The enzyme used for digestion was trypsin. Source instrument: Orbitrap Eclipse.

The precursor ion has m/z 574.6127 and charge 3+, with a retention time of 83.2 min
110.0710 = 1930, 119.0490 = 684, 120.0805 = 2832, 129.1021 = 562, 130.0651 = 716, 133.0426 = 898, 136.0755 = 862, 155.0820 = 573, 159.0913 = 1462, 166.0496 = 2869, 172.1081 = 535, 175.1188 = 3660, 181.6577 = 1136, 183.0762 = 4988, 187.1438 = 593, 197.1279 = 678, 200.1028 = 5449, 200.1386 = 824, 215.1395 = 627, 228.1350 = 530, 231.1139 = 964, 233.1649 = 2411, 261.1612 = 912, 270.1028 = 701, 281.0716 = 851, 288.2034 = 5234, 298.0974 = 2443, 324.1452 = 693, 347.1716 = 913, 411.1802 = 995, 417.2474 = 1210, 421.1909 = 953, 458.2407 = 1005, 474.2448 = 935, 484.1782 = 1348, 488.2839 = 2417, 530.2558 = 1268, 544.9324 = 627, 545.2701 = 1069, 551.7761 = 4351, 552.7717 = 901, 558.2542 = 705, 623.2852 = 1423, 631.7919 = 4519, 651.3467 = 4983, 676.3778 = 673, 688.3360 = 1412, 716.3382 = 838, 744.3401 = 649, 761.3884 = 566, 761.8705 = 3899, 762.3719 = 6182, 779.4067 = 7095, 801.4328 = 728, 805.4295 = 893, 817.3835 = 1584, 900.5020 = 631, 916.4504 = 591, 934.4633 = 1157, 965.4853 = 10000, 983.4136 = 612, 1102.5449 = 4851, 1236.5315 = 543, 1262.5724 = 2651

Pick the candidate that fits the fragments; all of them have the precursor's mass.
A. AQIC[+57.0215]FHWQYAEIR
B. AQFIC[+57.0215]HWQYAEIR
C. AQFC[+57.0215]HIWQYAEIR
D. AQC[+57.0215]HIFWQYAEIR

B, AQFIC[+57.0215]HWQYAEIR. Compare the matched b and y ions: 11 for A, 15 for B, 11 for C and 9 for D.

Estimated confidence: 99%
Matched peaks: 965.4853 y7 | 779.4067 y6 | 762.3719 y11++ iso1 | 200.1028 b2 | 288.2034 y2 | 183.0762 b2-NH3 | 651.3467 y5 | 1102.5449 y8 | 631.7919 y9++ | 551.7761 y8++ | 761.8705 y11++ | 175.1188 y1 | 120.0805 imm(F) | 1262.5724 y9 | 298.0974 internal-C[+57.0215]H | 488.2839 y4 | 233.1649 internal-FI-CO | 110.0710 imm(H) | 817.3835 y12-NH3++ | 159.0913 imm(W) | 688.3360 y10++ | 484.1782 internal-C[+57.0215]HW | 417.2474 y3 | 411.1802 internal-IC[+57.0215]H | 421.1909 internal-FIC[+57.0215] | 474.2448 y7-H2O++ | 347.1716 b3 | 261.1612 internal-FI | 133.0426 imm(C(cam)) | 136.0755 imm(Y) | 558.2542 internal-FIC[+57.0215]H | 270.1028 internal-C[+57.0215]H-CO | 324.1452 internal-HW | 761.3884 y6-H2O | 172.1081 a2